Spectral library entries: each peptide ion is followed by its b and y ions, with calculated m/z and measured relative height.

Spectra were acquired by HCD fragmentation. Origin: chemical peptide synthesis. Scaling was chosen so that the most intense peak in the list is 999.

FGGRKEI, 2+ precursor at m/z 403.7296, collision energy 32
132.10	60	y1
205.10	60	b2
301.68	10	y5(2+)
330.20	150	y6(2+)
338.18	130	b6(2+)
389.24	20	y3
418.22	30	b4
545.34	10	y4
602.36	170	y5
659.38	999	y6
675.36	70	b6

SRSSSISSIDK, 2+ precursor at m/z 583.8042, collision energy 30
147.11	669	y1
262.14	999	y2
309.66	10	b6(2+)
331.17	70	b3
353.18	40	b7(2+)
375.22	150	y3
396.70	20	b8(2+)
462.26	130	y4
505.24	50	b5
510.75	60	b10(2+)
549.29	290	y5
618.32	290	b6
705.35	260	b7
749.40	30	y7
792.38	609	b8
905.47	649	b9
923.47	190	y9
1020.50	929	b10

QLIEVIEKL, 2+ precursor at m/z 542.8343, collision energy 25
132.10	150	y1
242.15	420	b2
260.20	430	y2
355.23	150	b3
389.24	400	y3
422.26	270	y7(2+)
477.29	180	b8(2+)
484.28	50	b4
502.32	799	y4
583.34	100	b5
601.39	709	y5
696.43	60	b6
730.43	999	y6
825.47	70	b7
843.52	999	y7
956.60	100	y8

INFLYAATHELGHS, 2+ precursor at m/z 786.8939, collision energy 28
228.13	679	b2
243.11	110	y2
300.13	130	y3
375.20	999	b3
413.21	80	y4
461.72	10	y9(2+)
488.29	160	b4
542.26	90	y5
543.25	120	y10(2+)
599.80	100	y11(2+)
651.35	50	b5
673.33	370	y12(2+)
679.32	140	y6
722.39	20	b6
730.35	280	y13(2+)
734.37	130	b13(2+)
780.36	220	y7
851.40	330	y8
922.44	569	y9
1031.53	20	b9
1085.50	799	y10
1160.57	50	b10
1198.59	280	y11
1273.66	70	b11
1330.68	80	b12
1345.65	140	y12

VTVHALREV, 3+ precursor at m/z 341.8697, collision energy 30
118.09	30	y1
201.12	50	b2
362.71	999	y6(2+)
403.23	40	y3
412.24	60	y7(2+)
453.76	10	b8(2+)
462.77	80	y8(2+)
516.31	200	y4
587.35	569	y5
724.41	390	y6

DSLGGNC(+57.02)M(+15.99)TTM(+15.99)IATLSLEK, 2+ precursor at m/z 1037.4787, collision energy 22
147.11	50	y1
276.16	160	y2
389.24	210	y3
476.27	829	y4
544.24	70	b6
589.36	260	y5
690.40	450	y6
704.27	60	b7
761.44	400	y7
765.86	70	y13(2+)
822.89	180	y14(2+)
851.40	250	y15(2+)
874.52	230	y8
879.91	999	y16(2+)
936.45	579	y17(2+)
979.97	150	y18(2+)
1021.56	90	y9
1122.61	240	y10
1200.43	70	b11
1223.66	230	y11
1313.52	70	b12
1370.69	90	y12
1384.55	180	b13
1485.60	60	b14
1530.72	240	y13
1598.69	260	b15

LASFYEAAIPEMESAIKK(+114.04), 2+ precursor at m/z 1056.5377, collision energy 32
185.13	70	b2
261.16	100	y1
272.16	80	b3
389.25	330	y2
502.33	140	y3
573.37	60	y4
573.79	20	y9(2+)
660.40	90	y5
711.33	30	b6
782.37	80	b7
789.45	40	y6
853.41	80	b8
920.49	70	y7
1146.58	999	y9
1259.67	160	y10
1330.70	120	y11
1401.74	100	y12
1530.78	60	y13
1693.85	20	y14

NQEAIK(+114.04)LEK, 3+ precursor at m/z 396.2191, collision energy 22
147.11	450	y1
243.11	400	b2
276.16	390	y2
316.19	460	y4(2+)
372.15	250	b3
372.73	350	y5(2+)
389.24	999	y3
408.25	330	y6(2+)
443.19	519	b4
472.77	150	y7(2+)
536.80	829	y8(2+)
556.27	240	b5
631.38	659	y4
744.46	90	y5
815.50	50	y6

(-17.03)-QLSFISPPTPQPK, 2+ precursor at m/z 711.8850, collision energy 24
147.11	20	y1
244.17	130	y2
312.16	70	b3
382.72	90	y7(2+)
426.23	30	y8(2+)
459.22	500	b4
469.28	110	y4
556.31	10	y10(2+)
572.31	300	b5
599.83	10	y11(2+)
659.34	310	b6
667.38	60	y6
764.43	999	y7
851.46	989	y8
964.55	140	y9
1051.55	20	b10
1179.60	30	b11

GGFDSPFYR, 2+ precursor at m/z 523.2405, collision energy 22
115.05	30	b2
175.12	100	y1
262.12	280	b3
291.66	30	y4(2+)
335.17	30	y5(2+)
338.18	70	y2
377.15	340	b4
464.18	340	b5
466.22	390	y7(2+)
485.25	50	y3
494.73	40	y8(2+)
561.23	10	b6
582.30	999	y4
669.34	719	y5
708.30	20	b7
784.36	769	y6
871.36	30	b8
931.43	40	y7

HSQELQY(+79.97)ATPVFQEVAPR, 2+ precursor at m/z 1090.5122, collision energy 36
175.12	370	y1
225.10	549	b2
272.17	230	y2
343.21	250	y3
442.28	230	y4
482.20	330	b4
571.32	210	y5
595.28	200	b5
699.38	200	y6
723.34	100	b6
846.45	330	y7
966.37	80	b7
1042.57	999	y9
1143.62	340	y10
1214.65	270	y11
1457.68	120	y12

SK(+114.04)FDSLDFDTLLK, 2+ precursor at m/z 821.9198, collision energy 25
147.11	70	y1
260.20	90	y2
330.18	450	b2
373.28	40	y3
474.33	100	y4
477.25	260	b3
589.36	50	y5
592.27	150	b4
635.78	20	b10(2+)
679.30	60	b5
692.32	10	b11(2+)
736.42	110	y6
748.87	10	b12(2+)
778.40	130	y12(2+)
792.39	110	b6
851.45	220	y7
907.42	70	b7
964.53	130	y8
1051.57	240	y9
1054.48	40	b8
1166.59	400	y10
1169.51	40	b9
1270.56	30	b10
1313.66	999	y11
1383.64	60	b11
1496.73	50	b12